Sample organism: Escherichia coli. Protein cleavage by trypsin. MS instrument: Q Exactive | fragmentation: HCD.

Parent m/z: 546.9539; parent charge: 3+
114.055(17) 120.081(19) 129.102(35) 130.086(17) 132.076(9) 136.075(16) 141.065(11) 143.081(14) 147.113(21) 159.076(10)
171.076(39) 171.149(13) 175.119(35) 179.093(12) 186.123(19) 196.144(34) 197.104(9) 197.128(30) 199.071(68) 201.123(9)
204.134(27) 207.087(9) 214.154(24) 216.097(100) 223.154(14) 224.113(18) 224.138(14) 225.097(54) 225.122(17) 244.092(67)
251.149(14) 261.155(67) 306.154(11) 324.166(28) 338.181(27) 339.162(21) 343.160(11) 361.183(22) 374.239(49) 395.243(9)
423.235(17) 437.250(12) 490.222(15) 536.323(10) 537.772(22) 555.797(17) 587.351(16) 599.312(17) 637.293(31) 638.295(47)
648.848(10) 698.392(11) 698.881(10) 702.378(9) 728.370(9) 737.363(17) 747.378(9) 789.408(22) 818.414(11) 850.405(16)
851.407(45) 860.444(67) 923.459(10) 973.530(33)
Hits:
1) [Carbamidomethyl]-GEVVSHIASDNVLGGK (fair)
2) GE[Carbamidomethyl]VVSHIASDNVLGGK (speculative)
Measured neutral mass: 1637.840 Da
Matched peaks, assuming the first: 129.10 y1-H2O; 130.09 y1-NH3; 147.11 y1; 186.12 y2-H2O; 204.13 y2; 216.10 a2; 244.09 b2; 261.16 y3; 306.15 internal VSH-H2O; 324.17 internal VSH; 338.18 internal SHI; 343.16 b3; 374.24 y4; 423.24 internal VVSH; 437.25 internal VSHI; 555.80 y11^2; 587.35 y6; 599.31 y12^2; 648.85 y13^2; 702.38 y7; 789.41 y8; 860.44 y9; 973.53 y10